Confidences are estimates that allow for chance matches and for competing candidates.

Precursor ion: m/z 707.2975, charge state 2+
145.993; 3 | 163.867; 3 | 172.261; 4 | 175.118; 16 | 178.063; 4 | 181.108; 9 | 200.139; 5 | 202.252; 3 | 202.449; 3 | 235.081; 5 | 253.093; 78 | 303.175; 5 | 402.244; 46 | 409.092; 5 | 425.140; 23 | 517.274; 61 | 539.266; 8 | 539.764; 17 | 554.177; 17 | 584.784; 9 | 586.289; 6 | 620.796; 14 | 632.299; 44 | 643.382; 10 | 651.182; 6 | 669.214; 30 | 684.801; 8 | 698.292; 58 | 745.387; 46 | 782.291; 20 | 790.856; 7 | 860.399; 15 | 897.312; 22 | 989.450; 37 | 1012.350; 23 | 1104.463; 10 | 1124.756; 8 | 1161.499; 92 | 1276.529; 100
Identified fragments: 175.118 y1 +R, 303.175 y2 +Q, 402.244 y3 +V, 517.274 y4 +D, 632.299 y5 +N[+0.9840], 745.387 y6 +L, 860.399 y7 +D, 989.450 y8 +E, 1104.463 y9 +D, 1161.499 y10 +G, 1276.529 y11 +D, 253.093 b2 +HD, 425.140 b4 +GD, 554.177 b5 +E, 669.214 b6 +D, 782.291 b7 +L, 897.312 b8 +N[+0.9840], 1012.350 b9 +D, 235.081 b2-H2O, 698.292 parent-H2O++
Proposed peptides:
1. HDGDEDLN[+0.9840]DVQR, confident, 99%
Chemical formula: C55H84N18O26; Theoretical neutral mass: 1412.5804 Da; Precursor error: +0.0 ppm; Share of listed intensity explained: 85%; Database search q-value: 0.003; Precursor neutral mass: 1412.580 Da

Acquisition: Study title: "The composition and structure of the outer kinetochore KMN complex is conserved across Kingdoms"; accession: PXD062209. Sample origin: Arabidopsis thaliana. Affinity purification coupled to mass spectrometry in Arabidopsis cell suspension cultures was used to define the composition of the outer kinetochore KMN complex in plants. DSN1, CSM1 (N- and C-terminal GSrhino fusions) and KNL1 (N-terminal fusion) served as baits, each purified in triplicate. Interactors were filtered against a large control AP-MS dataset of non-related baits. Sample conditions: material: cell suspension culture; extract: GSrhino affinity purification, on-bead digest. Peptides were produced with trypsin as the protease. Instrument of acquisition: Q Exactive.